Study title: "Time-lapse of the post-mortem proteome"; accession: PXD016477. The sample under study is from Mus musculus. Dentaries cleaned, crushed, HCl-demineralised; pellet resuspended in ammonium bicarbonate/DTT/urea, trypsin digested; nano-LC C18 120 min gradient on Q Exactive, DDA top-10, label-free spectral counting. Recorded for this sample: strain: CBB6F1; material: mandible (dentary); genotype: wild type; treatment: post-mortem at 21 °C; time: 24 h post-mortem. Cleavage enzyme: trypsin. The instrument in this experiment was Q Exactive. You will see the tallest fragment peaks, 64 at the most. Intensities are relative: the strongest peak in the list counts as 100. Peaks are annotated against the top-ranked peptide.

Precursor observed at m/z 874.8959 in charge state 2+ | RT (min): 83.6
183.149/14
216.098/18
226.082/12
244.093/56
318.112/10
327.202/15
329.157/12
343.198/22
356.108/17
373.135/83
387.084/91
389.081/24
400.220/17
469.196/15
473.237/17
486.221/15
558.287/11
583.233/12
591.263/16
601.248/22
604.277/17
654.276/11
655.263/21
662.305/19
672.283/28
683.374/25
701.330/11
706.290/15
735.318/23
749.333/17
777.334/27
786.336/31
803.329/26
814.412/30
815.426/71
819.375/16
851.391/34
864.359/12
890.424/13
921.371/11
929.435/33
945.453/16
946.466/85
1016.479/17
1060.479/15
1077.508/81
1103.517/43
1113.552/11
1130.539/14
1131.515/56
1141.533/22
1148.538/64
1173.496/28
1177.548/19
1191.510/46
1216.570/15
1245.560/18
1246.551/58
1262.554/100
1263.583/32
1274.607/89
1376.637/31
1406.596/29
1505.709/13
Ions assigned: {"y3 +PIN": 343.198, "y4 +G": 400.220, "y6 +AS": 558.287, "y8 +KE": 815.426, "y9 +M": 946.466, "y10 +M": 1077.508, "y11 +A": 1148.538, "y12 +D": 1263.583, "y14 +EL": 1505.709, "b2 +NE": 244.093, "b3 +E": 373.135, "b4 +L": 486.221, "b5 +D": 601.248, "b6 +A": 672.283, "b7 +M": 803.329, "b10 +MKE": 1191.510, "b11 +A": 1262.554, "b13 +SG": 1406.596, "y9-17": 929.435, "y10-17": 1060.479, "y11-18": 1130.539, "y11-17": 1131.515, "y12-18": 1245.560, "y12-17": 1246.551, "b2-18": 226.082, "b3-17": 356.108, "b4-17": 469.196, "b5-18": 583.233, "b6-18": 654.276, "b6-17": 655.263, "b10-18": 1173.496, "a2": 216.098, "DAM internal": 318.112}
Candidates:
  NEELDAMMKEASGPIN (almost certain)
PTMs: none; Formula: C71H117N19O28S2; Precursor mass error: +0.9 ppm; Share of listed intensity explained: 60%; Backbone bonds with an ion: 11 of 15; Observed mass: 1747.777 Da; Peptide ends: one end was not made by the enzyme; Order not shown by the fragments: N1-E2, K9-E10, P14-N16